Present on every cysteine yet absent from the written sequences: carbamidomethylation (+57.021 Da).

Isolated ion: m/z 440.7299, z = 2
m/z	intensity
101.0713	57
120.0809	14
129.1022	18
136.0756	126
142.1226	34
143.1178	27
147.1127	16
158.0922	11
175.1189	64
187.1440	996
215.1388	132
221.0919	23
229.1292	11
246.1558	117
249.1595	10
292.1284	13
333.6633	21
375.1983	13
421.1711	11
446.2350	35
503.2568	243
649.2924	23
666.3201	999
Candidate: TIYGAEAR
Confidence: secure
Lower-ranked matches: none
Modifications: none
Chemical formula: C38H61N11O13
Theoretical neutral mass: 879.4450 Da
Matched intensity: 94%
From protein: Succinate dehydrogenase [ubiquinone] flavoprotein subunit, mitochondrial (SDHA, P31040)
Protein positions: 578-585
Observed mass: 879.445 Da
Specificity: one end was not made by the enzyme
Peak assignments: 175.1189 y1, 246.1558 y2, 375.1983 y3, 446.2350 y4, 503.2568 y5, 666.3201 y6, 333.6633 y6++, 215.1388 b2, 158.0922 y1-NH3, 229.1292 y2-NH3, 649.2924 y6-NH3, 187.1440 a2, 221.0919 internal YG, 292.1284 internal YGA, 421.1711 internal YGAE, 136.0756 imm. Y

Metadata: The sample comes from Homo sapiens. Experimental condition: strain: U2OS; material: cell lysate pull-down (bound fraction); extract: nanotrap immunoprecipitation. The protease used was trypsin. Instrument for these spectra: Q Exactive HF. Fragments with a clear isotope pattern were recalculated as singly charged ions.